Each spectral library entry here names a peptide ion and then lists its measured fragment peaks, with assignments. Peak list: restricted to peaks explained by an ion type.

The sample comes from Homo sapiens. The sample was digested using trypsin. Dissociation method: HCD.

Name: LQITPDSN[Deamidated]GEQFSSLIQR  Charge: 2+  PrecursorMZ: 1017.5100
120.081 5 imm F
175.119 6 y1+
187.144 3 int(IT-CO)
213.087 8 int(PD)
214.154 5 a2+
215.139 19 int(IT)
225.123 14 b2-NH3+
242.150 100 b2+
300.119 4 int(PDS)
303.178 13 y2+
325.187 6 int(QIT-H2O)
343.197 7 int(QIT)
355.234 24 b3+
415.145 5 int(PDSN[Deamidated])
416.262 8 y3+
428.287 3 a4+
438.272 9 b4-H2O+
456.282 23 b4+
529.349 3 y4+
616.378 8 y5+
683.832 3 y12++
703.410 15 y6+
780.863 8 y14-H2O++
789.874 45 y14++
831.395 3 y15-H2O++
840.397 20 y15++
850.472 12 y7+
978.540 10 y8+
1107.584 5 y9+
1164.603 31 y10+
1279.627 17 y11+
1366.658 21 y12+
1481.686 7 y13+
1560.741 4 y14-H2O+
1561.724 4 y14-NH3+
1578.742 80 y14+
1679.790 13 y15+
1792.877 6 y16+
Confidence: 99%